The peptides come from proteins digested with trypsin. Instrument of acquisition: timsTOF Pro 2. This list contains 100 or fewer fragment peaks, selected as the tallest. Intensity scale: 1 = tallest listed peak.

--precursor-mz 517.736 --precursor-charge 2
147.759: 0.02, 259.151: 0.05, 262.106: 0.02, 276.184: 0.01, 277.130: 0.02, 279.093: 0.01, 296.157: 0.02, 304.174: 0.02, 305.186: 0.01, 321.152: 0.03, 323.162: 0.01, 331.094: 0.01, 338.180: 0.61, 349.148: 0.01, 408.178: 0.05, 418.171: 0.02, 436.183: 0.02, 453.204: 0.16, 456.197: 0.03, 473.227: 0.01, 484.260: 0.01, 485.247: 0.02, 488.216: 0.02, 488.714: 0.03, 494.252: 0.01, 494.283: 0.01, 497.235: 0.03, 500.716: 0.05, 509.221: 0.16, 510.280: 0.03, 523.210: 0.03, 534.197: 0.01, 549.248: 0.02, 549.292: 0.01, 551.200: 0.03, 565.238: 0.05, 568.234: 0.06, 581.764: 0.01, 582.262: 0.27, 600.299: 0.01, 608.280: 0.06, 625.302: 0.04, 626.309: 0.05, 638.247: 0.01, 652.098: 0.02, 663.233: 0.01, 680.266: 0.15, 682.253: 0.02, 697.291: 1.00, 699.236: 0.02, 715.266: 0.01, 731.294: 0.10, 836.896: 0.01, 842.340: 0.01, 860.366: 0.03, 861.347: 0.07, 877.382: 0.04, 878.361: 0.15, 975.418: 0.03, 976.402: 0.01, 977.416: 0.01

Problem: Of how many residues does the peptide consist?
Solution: The peptide is 7 residues long.

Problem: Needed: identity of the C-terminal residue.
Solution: That is arginine (R).

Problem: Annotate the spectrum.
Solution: y2 338.180 | y3 453.204 | y4 568.234 | y5 731.294 | y6 878.361 | b2 304.174 | b4 582.262 | b5 697.291 | b5++ 349.148 | y2-NH3 321.152 | y3-NH3 436.183 | y4-NH3 551.200 | y6-NH3 861.347 | b4-NH3 565.238 | b5-NH3 680.266 | b6-H2O 842.340 | a2 276.184 | prec-NH3++ 509.221 | internal-YD 279.093

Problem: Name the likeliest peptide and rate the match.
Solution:
1. RFYDDYR, confident